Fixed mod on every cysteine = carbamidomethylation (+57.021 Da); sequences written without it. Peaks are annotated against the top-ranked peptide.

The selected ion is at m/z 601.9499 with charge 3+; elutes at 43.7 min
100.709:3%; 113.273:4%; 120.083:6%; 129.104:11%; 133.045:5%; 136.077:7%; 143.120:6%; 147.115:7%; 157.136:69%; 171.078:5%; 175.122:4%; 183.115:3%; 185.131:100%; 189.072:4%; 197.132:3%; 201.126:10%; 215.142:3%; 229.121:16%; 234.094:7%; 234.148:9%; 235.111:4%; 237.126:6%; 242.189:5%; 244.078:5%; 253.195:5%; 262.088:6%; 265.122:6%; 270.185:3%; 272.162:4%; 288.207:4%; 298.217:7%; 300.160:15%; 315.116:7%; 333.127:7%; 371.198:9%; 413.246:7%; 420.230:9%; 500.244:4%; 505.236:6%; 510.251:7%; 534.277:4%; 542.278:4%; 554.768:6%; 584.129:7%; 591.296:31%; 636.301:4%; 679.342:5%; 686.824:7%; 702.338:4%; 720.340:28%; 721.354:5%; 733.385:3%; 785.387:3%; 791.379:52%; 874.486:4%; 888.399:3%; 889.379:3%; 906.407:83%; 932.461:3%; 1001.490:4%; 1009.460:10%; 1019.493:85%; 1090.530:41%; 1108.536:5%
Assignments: 175.122 = y1 | 542.278 = y4 | 679.342 = y5 | 1009.460 = y8 | 505.236 = y8^2 | 1108.536 = y9 | 554.768 = y9^2 | 636.301 = y10^2 | 686.824 = y11^2 | 262.088 = b2 | 333.127 = b3 | 1090.530 = y9-H2O | 244.078 = b2-H2O | 315.116 = b3-H2O | 133.045 = a1 | 234.094 = a2 | 120.083 = immonium F | 136.077 = immonium Y
Proposed peptide: CTAVTYVTNDHYFGR
Posterior probability: 0.90
Mods: only the fixed ones
Chemical formula: C79H114N22O25S
Share of listed intensity explained: 18%
Residues the ladder does not order: C1-T2, T8-D10, Y12-G14
Probably mixed in: IALDAEGNWSK (2+), giving 147.115 = y1 | 185.131 = b2 | 234.148 = y2 | 298.217 = b3 | 413.246 = b4 | 420.230 = y3 | 534.277 = y4 | 591.296 = y5 | 720.340 = y6 | 791.379 = y7 | 906.407 = y8 | 1019.493 = y9

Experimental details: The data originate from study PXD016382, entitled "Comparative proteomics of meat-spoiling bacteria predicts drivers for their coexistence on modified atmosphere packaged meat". Sample details: material: bacterial cells; medium: meat simulation medium; time: exponential growth phase. Enzyme used for proteolysis: trypsin. Precursors were fragmented using HCD; instrument: Q Exactive HF-X.